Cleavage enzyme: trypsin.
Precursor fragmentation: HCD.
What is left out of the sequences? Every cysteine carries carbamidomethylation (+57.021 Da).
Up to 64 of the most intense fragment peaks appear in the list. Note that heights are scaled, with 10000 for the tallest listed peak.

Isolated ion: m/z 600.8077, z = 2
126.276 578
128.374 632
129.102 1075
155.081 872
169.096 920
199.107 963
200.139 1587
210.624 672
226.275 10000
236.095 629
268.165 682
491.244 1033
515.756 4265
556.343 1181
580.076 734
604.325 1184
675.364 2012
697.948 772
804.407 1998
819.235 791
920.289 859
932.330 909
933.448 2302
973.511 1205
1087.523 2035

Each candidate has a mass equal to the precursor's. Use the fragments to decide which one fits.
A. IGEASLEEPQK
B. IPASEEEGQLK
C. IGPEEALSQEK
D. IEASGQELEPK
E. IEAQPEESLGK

C fits best. Per candidate, the matched b and y ions number 2 for A, 1 for B, 8 for C, 1 for D and 1 for E.

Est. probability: 0.99
Explained peaks: 129.102 (y1-H2O+); 268.165 (b3+); 491.244 (y4+); 515.756 (y9++); 604.325 (y5+); 675.364 (y6+); 804.407 (y7+); 933.448 (y8+); 1087.523 (y10+)